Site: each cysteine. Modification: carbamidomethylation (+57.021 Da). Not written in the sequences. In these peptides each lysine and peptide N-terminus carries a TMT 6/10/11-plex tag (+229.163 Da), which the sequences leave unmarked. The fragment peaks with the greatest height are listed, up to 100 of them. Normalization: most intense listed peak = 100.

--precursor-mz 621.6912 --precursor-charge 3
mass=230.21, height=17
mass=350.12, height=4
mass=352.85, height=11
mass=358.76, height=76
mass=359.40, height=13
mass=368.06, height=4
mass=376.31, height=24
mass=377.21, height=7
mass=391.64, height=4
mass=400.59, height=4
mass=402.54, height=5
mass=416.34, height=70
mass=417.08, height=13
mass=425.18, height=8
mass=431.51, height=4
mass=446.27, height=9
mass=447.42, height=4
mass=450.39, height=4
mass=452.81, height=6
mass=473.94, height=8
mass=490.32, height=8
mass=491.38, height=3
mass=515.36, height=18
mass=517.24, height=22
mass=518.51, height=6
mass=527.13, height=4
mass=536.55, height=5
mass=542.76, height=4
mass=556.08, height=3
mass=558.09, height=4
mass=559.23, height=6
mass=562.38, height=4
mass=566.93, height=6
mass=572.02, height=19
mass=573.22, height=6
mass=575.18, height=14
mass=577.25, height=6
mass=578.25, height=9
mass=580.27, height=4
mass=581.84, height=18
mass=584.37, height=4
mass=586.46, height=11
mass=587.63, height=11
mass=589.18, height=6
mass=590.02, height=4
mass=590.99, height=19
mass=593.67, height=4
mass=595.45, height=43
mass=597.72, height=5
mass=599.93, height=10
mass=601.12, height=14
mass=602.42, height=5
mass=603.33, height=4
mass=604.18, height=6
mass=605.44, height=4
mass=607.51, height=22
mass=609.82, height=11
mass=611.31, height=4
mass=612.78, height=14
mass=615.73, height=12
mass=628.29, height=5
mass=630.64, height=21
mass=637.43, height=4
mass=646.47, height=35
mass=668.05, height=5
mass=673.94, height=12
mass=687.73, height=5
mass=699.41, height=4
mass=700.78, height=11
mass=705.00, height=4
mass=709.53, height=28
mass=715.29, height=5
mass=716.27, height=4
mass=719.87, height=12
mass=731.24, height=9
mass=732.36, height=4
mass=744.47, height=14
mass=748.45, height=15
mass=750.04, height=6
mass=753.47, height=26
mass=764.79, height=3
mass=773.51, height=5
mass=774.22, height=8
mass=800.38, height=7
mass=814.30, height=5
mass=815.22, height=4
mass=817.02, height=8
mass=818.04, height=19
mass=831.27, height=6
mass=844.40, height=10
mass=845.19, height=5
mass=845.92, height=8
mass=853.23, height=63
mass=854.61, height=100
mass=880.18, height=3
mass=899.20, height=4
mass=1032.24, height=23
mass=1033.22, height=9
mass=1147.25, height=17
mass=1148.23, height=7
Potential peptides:
- SEAITSVDDAIRK (secure, 99%)
Elemental formula: C74[13C]8H141N19[15N]2O27 | Mass error: +0.2 ppm | Matched intensity: 31% | Cleavages seen: 8 of 12 | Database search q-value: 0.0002 | Protein: Epidermal growth factor receptor kinase substrate 8-like protein 2 (EPS8L2, Q9H6S3) | Location: 65-77 | Neutral mass: 1862.052 Da
Fragment assignments: y1 at 376.31, y4^2 at 358.76, y5 at 831.27, y5^2 at 416.34, y6^2 at 473.94, y10^2 at 673.94, y11^2 at 709.53, b2 at 446.27, b5 at 731.24, b8 at 1032.24, b9 at 1147.25, b10^2 at 609.82, b12^2 at 744.47, b3 or b8^2 at 517.24, p-H2O^3 at 615.73, y1 M+1 at 377.21, b2 M+1 at 447.42, b5 M+1 at 732.36, b8 M+1 at 1033.22, b9 M+1 at 1148.23

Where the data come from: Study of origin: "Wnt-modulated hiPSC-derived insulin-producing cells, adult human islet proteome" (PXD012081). Sample from Homo sapiens. Experimental condition: run type: fraction series; material: hiPSC-derived pancreatic endocrine cells and adult pancreatic islets (mixed in TMT pool); extract: basic pH reversed-phase peptide fraction. The protein sample was treated with trypsin for digestion. Acquisition: CID on Orbitrap Fusion. Fragment tolerance: 0.5 m/z.